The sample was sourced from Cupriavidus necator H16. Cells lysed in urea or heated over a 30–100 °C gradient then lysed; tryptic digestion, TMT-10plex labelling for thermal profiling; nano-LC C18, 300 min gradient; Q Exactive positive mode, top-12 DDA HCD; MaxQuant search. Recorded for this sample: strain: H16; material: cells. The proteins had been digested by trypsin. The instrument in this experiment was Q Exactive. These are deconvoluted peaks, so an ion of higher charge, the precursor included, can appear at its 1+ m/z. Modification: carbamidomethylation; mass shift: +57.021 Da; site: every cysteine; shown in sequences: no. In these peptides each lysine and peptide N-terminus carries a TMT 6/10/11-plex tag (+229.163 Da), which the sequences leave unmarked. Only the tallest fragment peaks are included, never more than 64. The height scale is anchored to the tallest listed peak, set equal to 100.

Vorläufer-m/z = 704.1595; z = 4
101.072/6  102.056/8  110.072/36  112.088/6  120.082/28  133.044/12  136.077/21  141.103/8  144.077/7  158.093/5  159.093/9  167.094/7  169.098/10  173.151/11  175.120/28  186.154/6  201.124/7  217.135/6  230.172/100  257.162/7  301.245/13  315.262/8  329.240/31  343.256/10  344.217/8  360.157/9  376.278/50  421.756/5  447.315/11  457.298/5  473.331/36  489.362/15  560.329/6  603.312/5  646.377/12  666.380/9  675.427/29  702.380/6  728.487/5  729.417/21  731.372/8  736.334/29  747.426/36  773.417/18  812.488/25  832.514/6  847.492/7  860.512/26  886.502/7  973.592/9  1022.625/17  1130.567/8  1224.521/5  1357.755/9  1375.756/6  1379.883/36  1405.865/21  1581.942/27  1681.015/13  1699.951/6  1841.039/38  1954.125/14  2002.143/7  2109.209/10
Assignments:
| m/z | ion |
|---|---|
| 376.278 | y1 +K |
| 489.362 | y2 +L |
| 675.427 | y4 +GE |
| 812.488 | y5 +H |
| 1022.625 | y7 +PL |
| 1379.883 | y8 +K |
| 1581.942 | y10 +SD |
| 1681.015 | y11 +V |
| 1841.039 | y12 +C |
| 1954.125 | y13 +L |
| 329.240 | b1 +V |
| 646.377 | b4 +PYG |
| 747.426 | b5 +T |
| 860.512 | b6 +L |
| 973.592 | b7 +L |
| 2002.143 | b14 |
| 729.417 | b5-H2O |
| 301.245 | a1 |
| 832.514 | a6 |
| 560.329 | int SDK |
| 102.056 | imm. E |
| 110.072 | imm. H |
| 133.044 | imm. C(cam) |
| 136.077 | imm. Y |
| 230.172 | intact tag |
Peptide call: VPYGTLLCVSDKPLHGELK (prob. 99%)
Mods: only the fixed ones | Calculated monoisotopic mass: 2812.6130 Da | Mass error: -1.4 ppm | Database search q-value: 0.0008 | Protein: AMP nucleosidase (amn, Q0K548) | Taxon: Cupriavidus necator | Order not fixed by the main ion series: P2-G4, S10-D11, P13-L14, G16-E17